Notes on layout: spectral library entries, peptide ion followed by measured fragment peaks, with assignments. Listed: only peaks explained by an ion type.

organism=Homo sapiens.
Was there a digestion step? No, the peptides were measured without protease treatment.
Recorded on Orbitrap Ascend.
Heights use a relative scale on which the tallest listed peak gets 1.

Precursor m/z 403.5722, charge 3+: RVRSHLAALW
110.071 0.02 = imm. H
120.081 0.06 = b2-NH3++
159.092 0.12 = imm. W
187.087 0.01 = y1-H2O
205.097 0.10 = y1
310.174 0.02 = b5-NH3++
318.182 0.01 = y2
318.689 0.04 = b5++
619.344 0.03 = b5-NH3
721.458 0.08 = a6
732.427 0.04 = b6-NH3
749.451 0.07 = b6
792.496 0.13 = a7
803.464 0.09 = b7-NH3
820.496 0.37 = b7
863.531 0.54 = a8
874.501 0.08 = b8-NH3
891.528 1.00 = b8
976.617 0.53 = a9
1004.612 0.36 = b9
Estimated probability: 0.99

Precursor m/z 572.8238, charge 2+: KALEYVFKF
120.081 0.14 = imm. F
136.076 0.07 = imm. Y
166.087 0.07 = y1
182.129 0.02 = b2-H2O
200.140 0.02 = b2
276.171 0.16 = y2-H2O
277.155 0.02 = y2-NH3
294.181 0.10 = y2
313.224 0.02 = b3
314.171 0.02 = ALE internal
441.249 0.05 = y3
442.265 0.03 = b4
477.234 0.02 = ALEY internal
505.266 0.03 = LEYV internal
538.302 0.02 = YVFK internal
563.818 0.02 = p-H2O++
588.305 0.02 = b5-NH3
605.331 0.05 = b5
676.402 0.03 = a6
686.387 0.03 = b6-H2O
703.381 0.04 = y5
704.396 0.17 = b6
823.472 0.04 = a7
832.425 0.03 = y6
851.468 0.32 = b7
945.509 0.10 = y7
979.563 0.06 = b8
1016.546 0.16 = y8
1144.643 1.00 = p
Estimated probability: 0.99

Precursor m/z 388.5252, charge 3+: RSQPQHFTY
110.071 0.40 = imm. H
120.081 0.62 = imm. F
136.076 1.00 = imm. Y
182.081 0.43 = y1
244.140 0.11 = b2
359.172 0.17 = b6-NH3++
372.198 0.20 = b3
569.315 0.06 = a5
580.281 0.07 = b5-NH3
597.310 0.47 = b5
706.375 0.17 = a6
734.367 0.71 = b6
Estimated probability: 0.99

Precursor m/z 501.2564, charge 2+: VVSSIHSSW
110.071 0.18 = imm. H
171.149 0.58 = a2
199.144 0.14 = b2
425.214 0.21 = SSIH internal
451.728 0.05 = y8++
516.221 0.14 = y4
716.340 0.06 = y6
785.358 0.12 = y7-H2O
797.427 0.06 = b8
803.368 1.00 = y7
902.436 0.13 = y8
Estimated probability: 0.99

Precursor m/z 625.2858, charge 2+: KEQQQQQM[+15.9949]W
159.092 0.24 = imm. W
205.097 0.19 = y1
240.134 0.09 = b2-H2O
288.135 0.14 = y2-CH4SO
352.133 0.39 = y2
385.182 0.09 = QQQ internal
385.694 0.10 = b6++
386.204 0.13 = b3
441.209 0.11 = b7-NH3++
462.180 0.10 = y3-H2O
463.165 0.07 = y3-NH3
497.236 0.12 = b4-NH3
514.268 0.07 = b4
514.730 0.09 = b8-NH3++
642.322 0.20 = b5
753.357 0.08 = b6-NH3
770.381 0.34 = b6
881.416 0.24 = b7-NH3
898.440 1.00 = b7
981.481 0.16 = b8-CH4SO
1028.456 0.09 = b8-NH3
1045.474 0.70 = b8
Estimated probability: 0.99

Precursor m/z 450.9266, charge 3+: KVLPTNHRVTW
110.072 0.10 = imm. H
159.092 0.18 = imm. W
205.098 0.11 = y1
306.146 0.08 = y2
349.690 0.09 = y5++
561.317 0.10 = y4
562.305 0.36 = y9++
698.373 0.10 = y5
812.416 0.19 = y6
993.490 0.26 = y8-NH3
1010.513 1.00 = y8
Estimated probability: 0.99